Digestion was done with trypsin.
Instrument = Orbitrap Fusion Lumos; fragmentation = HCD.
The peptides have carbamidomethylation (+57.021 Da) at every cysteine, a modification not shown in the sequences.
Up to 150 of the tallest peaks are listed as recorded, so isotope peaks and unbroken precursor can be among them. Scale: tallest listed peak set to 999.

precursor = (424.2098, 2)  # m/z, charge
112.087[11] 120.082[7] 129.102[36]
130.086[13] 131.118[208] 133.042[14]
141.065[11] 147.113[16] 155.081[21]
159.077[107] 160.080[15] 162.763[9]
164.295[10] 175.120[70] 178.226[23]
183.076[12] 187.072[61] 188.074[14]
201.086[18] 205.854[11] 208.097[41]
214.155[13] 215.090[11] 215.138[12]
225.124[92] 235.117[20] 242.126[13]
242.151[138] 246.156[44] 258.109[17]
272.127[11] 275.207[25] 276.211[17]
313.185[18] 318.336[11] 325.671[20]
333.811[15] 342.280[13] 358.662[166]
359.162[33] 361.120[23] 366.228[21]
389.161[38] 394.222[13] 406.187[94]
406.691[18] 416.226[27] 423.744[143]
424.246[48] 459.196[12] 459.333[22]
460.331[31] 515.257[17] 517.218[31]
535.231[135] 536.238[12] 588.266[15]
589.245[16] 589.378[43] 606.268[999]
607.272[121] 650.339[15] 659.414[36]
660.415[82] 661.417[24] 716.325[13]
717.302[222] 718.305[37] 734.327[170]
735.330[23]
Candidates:
1) LQAECAR - 0.99
Modified residues: only the fixed ones | Calculated mass: 846.4018 Da | Matched intensity: 65% | Bond coverage: 6 of 6 | Order not fixed by the main ion series: none
What each peak is: y1 = 175.12; y2 = 246.16; y3 = 406.19; y4 = 535.23; y5 = 606.27; y6 = 734.33; b2 = 242.15; b3 = 313.19; y3-NH3 = 389.16; y4-H2O = 517.22; y5-NH3 = 589.25; y6-NH3 = 717.30; y6-H2O 2+ = 358.66; b2-NH3 = 225.12; a2 = 214.16; int(AE-H2O) = 183.08; int(AE) = 201.09; int(AEC) = 361.12; R-NH3 immonium = 112.09; C(cam) immonium = 133.04; y6-H2O 2+ 13C = 359.16; y4 13C = 536.24; y5 13C = 607.27; y6-NH3 13C = 718.31; y6 13C = 735.33